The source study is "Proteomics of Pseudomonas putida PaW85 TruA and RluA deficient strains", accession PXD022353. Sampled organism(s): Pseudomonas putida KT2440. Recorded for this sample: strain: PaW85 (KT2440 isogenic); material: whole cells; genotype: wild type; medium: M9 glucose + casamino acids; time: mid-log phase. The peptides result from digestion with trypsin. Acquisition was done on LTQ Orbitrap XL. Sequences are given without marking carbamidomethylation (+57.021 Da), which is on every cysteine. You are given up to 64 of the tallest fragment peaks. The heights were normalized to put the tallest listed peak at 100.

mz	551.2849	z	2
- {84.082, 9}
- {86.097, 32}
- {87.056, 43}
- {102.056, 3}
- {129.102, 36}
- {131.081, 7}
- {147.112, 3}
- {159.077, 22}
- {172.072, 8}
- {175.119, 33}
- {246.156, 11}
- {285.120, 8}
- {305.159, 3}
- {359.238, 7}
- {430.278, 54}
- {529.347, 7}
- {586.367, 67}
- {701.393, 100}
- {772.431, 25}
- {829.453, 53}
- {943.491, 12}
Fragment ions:
y1 +R	175.12
y2 +A	246.16
y3 +L	359.24
y4 +A	430.28
y5 +V	529.35
y6 +G	586.37
y7 +D	701.39
y8 +A	772.43
y9 +G	829.45
y10 +N	943.49
b2 +AS	159.08
a2	131.08
internal NG	172.07
immonium L/I	86.10
immonium N	87.06
ID: ASNGADGVALAR (confidence 99%)
Modified residues: none | Calculated monoisotopic mass: 1100.5574 Da | Precursor error: -2.0 ppm | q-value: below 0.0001 | Order not shown by the fragments: A1-S2